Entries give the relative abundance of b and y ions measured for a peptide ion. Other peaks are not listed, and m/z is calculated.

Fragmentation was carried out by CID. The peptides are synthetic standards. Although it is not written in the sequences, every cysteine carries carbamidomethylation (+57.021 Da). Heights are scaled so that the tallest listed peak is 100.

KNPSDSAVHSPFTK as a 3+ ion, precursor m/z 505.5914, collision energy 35
198.118 2 y3++
243.145 5 b2
248.160 3 y2
340.198 2 b3
350.667 3 b7++
358.690 33 y6++
395.229 5 y3
400.201 2 b8++
408.224 11 y7++
427.230 9 b4
443.743 19 y8++
468.730 13 b9++
487.259 99 y9++
492.282 22 y4
512.246 2 b10++
542.257 25 b5
544.772 5 y10++
560.773 9 b11++
579.314 34 y5
588.288 10 y11++
629.289 14 b6
634.307 16 b12++
636.815 100 y12++
684.831 41 b13++
693.836 65 y13++
700.326 22 b7
716.373 29 y6
799.394 14 b8
815.441 5 y7
886.478 1 y8
973.510 3 y9
1088.537 2 y10
1175.569 1 y11

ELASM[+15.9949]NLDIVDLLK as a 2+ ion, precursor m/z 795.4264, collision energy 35
243.134 2 b2
260.197 10 y2
314.171 3 b3
373.281 12 y3
401.203 1 b4
488.308 72 y4
548.238 4 b5
587.376 54 y5
595.328 14 y10++
638.844 46 y11++
662.281 3 b6
674.363 73 y12++
700.460 31 y6
730.905 3 y13++
775.365 8 b7
815.487 100 y7
890.392 6 b8
928.571 32 y8
1003.477 11 b9
1042.614 79 y9
1102.545 13 b10
1189.650 24 y10
1217.572 7 b11
1276.682 34 y11
1330.656 6 b12
1347.719 15 y12
1443.740 7 b13

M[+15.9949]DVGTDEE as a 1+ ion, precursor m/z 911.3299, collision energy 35
263.070 2 b2
362.138 21 b3
392.130 2 y3
419.159 5 b4
493.178 1 y4
520.207 20 b5
550.199 32 y5
635.234 52 b6
649.268 56 y6
764.277 100 b7

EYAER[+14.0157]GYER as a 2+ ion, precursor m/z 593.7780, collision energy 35
175.119 11 y1
293.113 1 b2
304.162 5 y2
347.685 44 y5++
360.669 1 b6++
364.150 1 b3
412.206 3 y6++
442.201 2 b7++
447.725 6 y7++
467.225 4 y3
493.193 5 b4
506.722 5 b8++
524.246 28 y4
529.257 100 y8++
663.310 9 b5
694.363 2 y5
720.331 2 b6
883.394 6 b7
1012.437 31 b8

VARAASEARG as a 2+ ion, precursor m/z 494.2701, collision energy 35
171.113 2 b2
232.140 1 y2
303.178 90 y3
327.214 8 b3
378.704 2 b8++
398.251 2 b4
409.217 4 y8++
432.220 2 y4
444.736 3 y9++
456.754 31 b9++
469.288 6 b5
519.252 8 y5
556.320 5 b6
590.289 12 y6
661.326 23 y7
685.363 100 b7
756.400 11 b8

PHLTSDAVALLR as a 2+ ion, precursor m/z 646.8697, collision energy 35
235.119 75 b2
288.203 3 y2
348.203 12 b3
401.287 5 y3
449.251 4 b4
472.324 12 y4
473.272 3 y9++
536.283 4 b5
571.393 6 y5
598.343 66 y11++
642.430 10 y6
722.347 3 b7
757.457 10 y7
821.415 8 b8
844.489 25 y8
892.452 4 b9
945.536 83 y9
1005.536 4 b10
1058.620 100 y10
1118.620 5 b11
1195.679 1 y11